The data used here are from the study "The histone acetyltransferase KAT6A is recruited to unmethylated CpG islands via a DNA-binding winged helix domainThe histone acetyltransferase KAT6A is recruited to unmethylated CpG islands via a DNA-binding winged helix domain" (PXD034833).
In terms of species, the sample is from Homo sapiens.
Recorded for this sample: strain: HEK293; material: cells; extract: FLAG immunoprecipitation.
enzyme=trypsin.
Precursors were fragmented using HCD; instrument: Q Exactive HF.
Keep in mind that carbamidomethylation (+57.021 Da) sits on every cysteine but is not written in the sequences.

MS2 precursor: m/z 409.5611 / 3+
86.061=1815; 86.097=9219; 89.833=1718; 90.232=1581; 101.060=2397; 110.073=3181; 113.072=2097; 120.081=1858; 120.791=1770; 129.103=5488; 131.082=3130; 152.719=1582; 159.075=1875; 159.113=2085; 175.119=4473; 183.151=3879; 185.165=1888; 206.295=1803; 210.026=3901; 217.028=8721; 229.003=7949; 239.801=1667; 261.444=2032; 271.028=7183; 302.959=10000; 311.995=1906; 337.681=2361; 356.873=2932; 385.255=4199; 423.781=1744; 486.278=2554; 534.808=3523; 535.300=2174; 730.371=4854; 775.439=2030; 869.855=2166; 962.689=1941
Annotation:
m/z 175.119: y1
m/z 385.255: y3
m/z 730.371: y6
m/z 486.278: y8^2+
m/z 534.808: y9^2+
m/z 356.873: y9^3+
m/z 159.075: b2
m/z 131.082: a2
m/z 86.097: immonium L/I
Peptide: GTPIKCGQPIR
ID confidence: 0.99
PTMs: only the fixed ones; Chemical formula: C52H91N17O15S; Precursor error: +1.1 ppm; Backbone bonds with an ion: 5 of 10; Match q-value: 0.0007; Source protein: Stromal cell-derived factor 2 (SDF2, Q99470); Residues: 83-93; Taxon: Homo sapiens